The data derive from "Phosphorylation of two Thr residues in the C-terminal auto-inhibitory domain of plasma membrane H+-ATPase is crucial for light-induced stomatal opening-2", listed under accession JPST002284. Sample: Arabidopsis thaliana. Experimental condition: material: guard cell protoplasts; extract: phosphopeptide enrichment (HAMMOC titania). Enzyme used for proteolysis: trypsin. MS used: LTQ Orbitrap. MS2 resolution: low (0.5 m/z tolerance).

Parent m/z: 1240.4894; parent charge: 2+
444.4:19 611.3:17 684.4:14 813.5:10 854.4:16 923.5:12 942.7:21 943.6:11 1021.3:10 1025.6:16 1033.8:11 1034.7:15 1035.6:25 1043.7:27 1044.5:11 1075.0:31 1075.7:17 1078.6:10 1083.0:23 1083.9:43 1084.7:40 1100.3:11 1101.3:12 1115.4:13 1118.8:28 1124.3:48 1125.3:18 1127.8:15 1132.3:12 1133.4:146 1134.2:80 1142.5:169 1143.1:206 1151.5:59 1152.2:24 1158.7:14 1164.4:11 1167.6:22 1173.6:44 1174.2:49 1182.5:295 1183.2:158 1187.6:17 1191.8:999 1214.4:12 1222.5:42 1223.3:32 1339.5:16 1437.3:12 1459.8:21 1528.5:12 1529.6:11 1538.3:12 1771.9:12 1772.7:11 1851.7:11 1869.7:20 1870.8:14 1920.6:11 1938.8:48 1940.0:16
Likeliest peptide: SKPIEEEETGSGSQS(ph)GGES(ph)PEAK - 95%
Modified residues: phosphorylation on S15 and phosphorylation on S19
Monoisotopic mass: 2478.9677 Da
Mass error: -1.4 ppm
Explained intensity: 45%
Backbone bonds with an ion: 5 of 22
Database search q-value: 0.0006
Precursor neutral mass: 2478.964 Da
Assignments: 923.5 [y9-H3PO4], 942.7 [b8], 943.6 [b8 isotope], 1035.6 [y20-H3PO4 2+], 1043.7 [b9], 1044.5 [b9 isotope], 1118.8 [b22-H3PO4 2+], 1133.4 [y21 2+], 1167.6 [b22 2+], 1191.8 [parent-H3PO4 2+], 1459.8 [b14], 1771.9 [b18-H3PO4], 1772.7 [b18-H3PO4 isotope], 1938.8 [b19-H3PO4], 1940.0 [b19-H3PO4 isotope]